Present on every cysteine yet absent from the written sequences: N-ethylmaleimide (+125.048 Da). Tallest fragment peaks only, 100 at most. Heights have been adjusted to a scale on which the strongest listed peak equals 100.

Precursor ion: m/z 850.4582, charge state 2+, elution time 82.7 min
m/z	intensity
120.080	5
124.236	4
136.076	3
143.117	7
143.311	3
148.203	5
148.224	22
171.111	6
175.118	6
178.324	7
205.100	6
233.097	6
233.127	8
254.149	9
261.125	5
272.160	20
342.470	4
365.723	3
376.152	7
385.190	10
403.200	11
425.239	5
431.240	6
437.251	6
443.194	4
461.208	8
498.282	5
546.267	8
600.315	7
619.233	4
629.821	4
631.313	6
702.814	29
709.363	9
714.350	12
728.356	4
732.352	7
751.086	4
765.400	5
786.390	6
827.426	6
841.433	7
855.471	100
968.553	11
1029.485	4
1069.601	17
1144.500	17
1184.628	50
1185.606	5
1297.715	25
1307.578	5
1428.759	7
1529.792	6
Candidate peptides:
1) AVTMLDTIPIVDFHK (0.99)
Modifications: none; Chemical formula: C78H126N18O22S; Matched intensity: 67%
Matched peaks:
| m/z | ion |
|---|---|
| 120.080 | imm F |
| 143.117 | a2+ |
| 171.111 | b2+ |
| 205.100 | TM-CO internal |
| 233.097 | TM internal |
| 254.149 | b3-H2O+ |
| 272.160 | b3+ |
| 385.190 | b4-H2O+ |
| 403.200 | b4+ |
| 425.239 | PIVD internal |
| 431.240 | y3+ |
| 461.208 | TMLD internal |
| 498.282 | b5-H2O+ |
| 546.267 | y4+ |
| 631.313 | b6+ |
| 709.363 | PIVDFH internal |
| 714.350 | b7-H2O+ |
| 732.352 | b7+ |
| 765.400 | y13++ |
| 827.426 | b8-H2O+ |
| 855.471 | y7+ |
| 968.553 | y8+ |
| 1069.601 | y9+ |
| 1184.628 | y10+ |
| 1297.715 | y11+ |
| 1428.759 | y12+ |
| 1529.792 | y13+ |

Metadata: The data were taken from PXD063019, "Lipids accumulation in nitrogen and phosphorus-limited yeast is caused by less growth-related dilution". Species in the dataset: Yarrowia lipolytica and Rhodotorula toruloides. The peptides come from proteins digested with trypsin. Tandem mass spectra were obtained by HCD.